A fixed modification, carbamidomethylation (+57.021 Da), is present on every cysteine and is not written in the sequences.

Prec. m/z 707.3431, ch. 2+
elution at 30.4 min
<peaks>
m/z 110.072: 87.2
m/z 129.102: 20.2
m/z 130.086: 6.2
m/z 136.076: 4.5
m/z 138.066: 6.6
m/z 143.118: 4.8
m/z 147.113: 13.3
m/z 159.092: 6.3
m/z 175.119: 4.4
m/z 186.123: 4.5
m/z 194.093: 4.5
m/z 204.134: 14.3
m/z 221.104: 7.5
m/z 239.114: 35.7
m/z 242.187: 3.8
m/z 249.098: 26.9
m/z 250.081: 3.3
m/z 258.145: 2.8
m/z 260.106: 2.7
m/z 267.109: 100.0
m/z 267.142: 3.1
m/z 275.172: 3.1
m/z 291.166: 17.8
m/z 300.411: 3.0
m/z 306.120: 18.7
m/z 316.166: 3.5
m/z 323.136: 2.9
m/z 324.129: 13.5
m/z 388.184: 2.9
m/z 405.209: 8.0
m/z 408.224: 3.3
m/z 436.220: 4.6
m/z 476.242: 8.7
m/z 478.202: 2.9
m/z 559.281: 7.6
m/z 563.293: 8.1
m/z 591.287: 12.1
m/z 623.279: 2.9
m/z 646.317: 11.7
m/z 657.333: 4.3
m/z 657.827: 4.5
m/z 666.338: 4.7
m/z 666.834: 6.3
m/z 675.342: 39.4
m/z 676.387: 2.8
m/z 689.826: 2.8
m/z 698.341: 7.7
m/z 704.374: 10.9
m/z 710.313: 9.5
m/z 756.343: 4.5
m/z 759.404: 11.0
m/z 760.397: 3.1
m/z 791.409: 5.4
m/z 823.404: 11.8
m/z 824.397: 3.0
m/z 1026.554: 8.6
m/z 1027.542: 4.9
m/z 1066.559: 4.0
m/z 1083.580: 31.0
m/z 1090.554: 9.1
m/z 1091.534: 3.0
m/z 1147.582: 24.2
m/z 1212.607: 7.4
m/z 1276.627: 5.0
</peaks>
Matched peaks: y1 at 147.113 | y2 at 204.134 | y3 at 291.166 | y4 at 405.209 | y5 at 476.242 | y6 at 623.279 | y7 at 710.313 | y8 at 823.404 | y11 at 1090.554 | y13 at 1276.627 | b3 at 324.129 | b5 at 478.202 | b6 at 591.287 | b7 at 704.374 | b8 at 791.409 | y1-H2O at 129.102 | y1-NH3 at 130.086 | y2-H2O at 186.123 | y4-NH3 at 388.184 | y6-CH4SO at 559.281 | y7-CH4SO at 646.317 | y8-CH4SO at 759.404 | y11-CH4SO at 1026.554 | b3-H2O at 306.120 | a6 at 563.293 | precursor-CH4SO^2 at 675.342 | precursor-H2O^2 at 698.341 | H immonium at 110.072
Best hit: HDAPGLLSM[Oxidation]ANSGK (prob. 99%)
PTMs: oxidation on M9
Monoisotopic mass: 1412.6718 Da
Bond coverage: 11 of 13
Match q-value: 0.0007
From protein: Peptidyl-prolyl cis-trans isomerase (LOC103509525, A0A1S3D1M1)
Neutral mass: 1412.672 Da

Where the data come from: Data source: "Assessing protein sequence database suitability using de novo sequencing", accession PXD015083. The sample: organism: Leucoraja erinacea (little skate); material: ampullae of Lorenzini hydrogel; extract: tryptic digest, MCX solid phase extraction. Cleaved with trypsin. Fragmentation type: HCD.